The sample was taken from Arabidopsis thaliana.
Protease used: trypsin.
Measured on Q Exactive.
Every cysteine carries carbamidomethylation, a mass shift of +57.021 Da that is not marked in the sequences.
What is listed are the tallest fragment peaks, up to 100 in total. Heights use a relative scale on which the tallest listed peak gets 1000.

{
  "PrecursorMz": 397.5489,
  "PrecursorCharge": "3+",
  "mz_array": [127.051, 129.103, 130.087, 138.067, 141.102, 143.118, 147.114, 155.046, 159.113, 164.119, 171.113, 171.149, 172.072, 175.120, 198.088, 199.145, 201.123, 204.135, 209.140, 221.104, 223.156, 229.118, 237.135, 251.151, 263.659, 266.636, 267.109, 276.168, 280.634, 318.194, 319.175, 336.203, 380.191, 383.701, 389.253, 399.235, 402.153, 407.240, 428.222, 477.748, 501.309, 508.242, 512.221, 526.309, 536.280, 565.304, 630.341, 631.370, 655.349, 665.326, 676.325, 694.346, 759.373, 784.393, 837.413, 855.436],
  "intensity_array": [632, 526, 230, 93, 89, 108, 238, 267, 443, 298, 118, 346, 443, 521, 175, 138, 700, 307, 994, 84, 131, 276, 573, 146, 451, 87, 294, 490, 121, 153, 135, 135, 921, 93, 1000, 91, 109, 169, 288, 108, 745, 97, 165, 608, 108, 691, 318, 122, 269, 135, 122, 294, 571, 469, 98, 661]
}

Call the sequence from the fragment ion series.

With a charge of 3+, the precursor at m/z 397.5489 amounts to 1189.625 Da as a neutral molecule.

Take water plus a proton (19.018) as the start and read the y series from the C-terminus:
y1 175.120: +156.102 = R
y2 276.168: +101.048 = T
y3 389.253: +113.085 = L/I
y4 526.309: +137.056 = H
y5 655.349: +129.040 = E
y6 784.393: +129.044 = E
y7 855.436: +71.043 = A
Subtracting the last y ion from MH+: 335.20 = residues left unassigned

b ions: N-terminus first, starting mass one proton (1.007):
b2 237.135: +236.128 = possibly H + V
b3 336.203: +99.068 = V
b4 407.240: +71.037 = A
b5 536.280: +129.040 = E
b6 665.326: +129.046 = E

Partial sequence: <gap 236.128>VAEEHLTR. Each L may be isoleucine.

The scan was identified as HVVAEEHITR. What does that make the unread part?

Gap 236.128 -> HV (236.127)
The whole peptide comes to 1189.620 Da, against 1189.625 measured.

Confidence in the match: 0.99
Fragment annotation:
143.12 int. VA-CO
171.11 int. VA
171.15 int. VV-CO
175.12 y1
199.15 int. VV
209.14 a2
223.16 int. HI-CO
237.14 b2
251.15 int. HI
263.66 y4++
267.11 int. EH
276.17 y2
318.19 b3-H2O
319.18 y5-H2O++
336.20 b3
380.19 int. EHI
383.70 y6-H2O++
389.25 y3
407.24 b4
428.22 y7++
477.75 y8++
526.31 y4
536.28 b5
655.35 y5
665.33 b6
784.39 y6
837.41 y7-H2O
855.44 y7